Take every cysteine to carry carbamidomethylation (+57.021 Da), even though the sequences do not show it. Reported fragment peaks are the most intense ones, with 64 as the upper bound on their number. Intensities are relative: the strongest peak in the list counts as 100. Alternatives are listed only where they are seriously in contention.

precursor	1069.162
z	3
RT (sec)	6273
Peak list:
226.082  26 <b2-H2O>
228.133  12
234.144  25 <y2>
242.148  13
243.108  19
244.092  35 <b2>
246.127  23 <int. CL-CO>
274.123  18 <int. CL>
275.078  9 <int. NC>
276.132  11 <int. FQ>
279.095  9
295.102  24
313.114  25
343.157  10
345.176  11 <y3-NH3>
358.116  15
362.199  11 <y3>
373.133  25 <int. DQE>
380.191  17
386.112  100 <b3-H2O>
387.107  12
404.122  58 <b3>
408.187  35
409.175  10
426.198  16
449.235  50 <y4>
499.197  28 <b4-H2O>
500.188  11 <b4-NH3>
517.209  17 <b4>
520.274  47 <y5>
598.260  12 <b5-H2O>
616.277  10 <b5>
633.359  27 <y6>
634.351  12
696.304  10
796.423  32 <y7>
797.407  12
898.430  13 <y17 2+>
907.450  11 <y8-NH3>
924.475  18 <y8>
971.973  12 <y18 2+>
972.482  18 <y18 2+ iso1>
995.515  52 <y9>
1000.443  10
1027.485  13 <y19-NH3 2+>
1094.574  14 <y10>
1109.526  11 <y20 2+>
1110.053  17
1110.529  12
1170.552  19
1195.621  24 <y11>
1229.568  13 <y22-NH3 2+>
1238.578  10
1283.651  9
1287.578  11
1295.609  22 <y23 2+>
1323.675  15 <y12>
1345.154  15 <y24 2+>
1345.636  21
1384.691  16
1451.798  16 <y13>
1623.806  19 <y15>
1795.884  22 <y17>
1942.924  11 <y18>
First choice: ENCLVDQEFQFGDGDKQTVAQYLASQSK
Confidence in the match: near certain, 99%
Monoisotopic mass: 3204.4670 Da
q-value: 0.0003
Stretches of unproven order: E1-N2, D6-E8, F9-Q10, G12-D13, G14-D15, S27-K28

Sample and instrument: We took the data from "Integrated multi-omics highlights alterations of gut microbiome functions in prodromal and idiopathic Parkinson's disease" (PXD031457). Recorded for this sample: organism: human gut metagenome; material: feces. Protein digestion was performed with trypsin. Spectra from Q Exactive HF.